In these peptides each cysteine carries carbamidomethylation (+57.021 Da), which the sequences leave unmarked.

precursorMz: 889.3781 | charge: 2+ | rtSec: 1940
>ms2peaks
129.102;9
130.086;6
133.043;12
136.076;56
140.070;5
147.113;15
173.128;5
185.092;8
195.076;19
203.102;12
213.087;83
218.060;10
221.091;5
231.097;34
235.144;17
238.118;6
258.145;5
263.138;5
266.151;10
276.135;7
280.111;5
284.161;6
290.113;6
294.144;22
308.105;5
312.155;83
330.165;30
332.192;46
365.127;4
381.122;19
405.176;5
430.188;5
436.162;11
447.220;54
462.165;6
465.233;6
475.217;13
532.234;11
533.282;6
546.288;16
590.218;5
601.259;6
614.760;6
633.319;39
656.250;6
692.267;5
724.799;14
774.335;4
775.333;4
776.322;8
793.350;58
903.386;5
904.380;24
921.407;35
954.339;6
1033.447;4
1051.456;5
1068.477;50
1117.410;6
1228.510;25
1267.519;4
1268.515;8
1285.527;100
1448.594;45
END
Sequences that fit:
1. ETVYGCFQCSVDGQK, probability 99%
Modified residues: only the fixed ones
Elemental formula: C74H112N20O27S2
Theoretical neutral mass: 1776.7447 Da
Precursor mass error: -1.7 ppm
Share of listed intensity explained: 87%
Backbone bonds with an ion: 12 of 14
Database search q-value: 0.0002
Stretches of unproven order: E1-T2, G13-Q14
Labelled peaks: [(129.102, "y1-18"), (130.086, "y1-17"), (133.043, "imm(C(cam))"), (136.076, "imm(Y)"), (147.113, "y1"), (203.102, "a2"), (213.087, "b2-18"), (218.060, "int(GC)"), (221.091, "int(YG)"), (231.097, "b2"), (235.144, "int(VY-28)"), (258.145, "y2-17"), (263.138, "int(VY)"), (276.135, "int(FQ)"), (280.111, "int(CF-28)"), (308.105, "int(CF)"), (312.155, "b3-18"), (330.165, "b3"), (332.192, "y3"), (365.127, "int(GCF)"), (381.122, "int(YGC)"), (430.188, "y4-17"), (436.162, "int(CFQ)"), (447.220, "y4"), (462.165, "int(CSVD)"), (475.217, "b4-18"), (532.234, "b5-18"), (546.288, "y5"), (614.760, "y10(2+)"), (633.319, "y6"), (692.267, "b6-18"), (724.799, "y12(2+)"), (774.335, "y13(2+)"), (775.333, "y7-18"), (776.322, "y7-17"), (793.350, "y7"), (904.380, "y8-17"), (921.407, "y8"), (1051.456, "y9-17"), (1068.477, "y9"), (1228.510, "y10"), (1267.519, "y11-18"), (1285.527, "y11"), (1448.594, "y12")]

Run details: Experimental condition: run type: standard; material: synthetic tryptic peptide pool. Which instrument and fragmentation? Orbitrap Fusion ETD and HCD. No biological sample was used; the peptides were synthesised.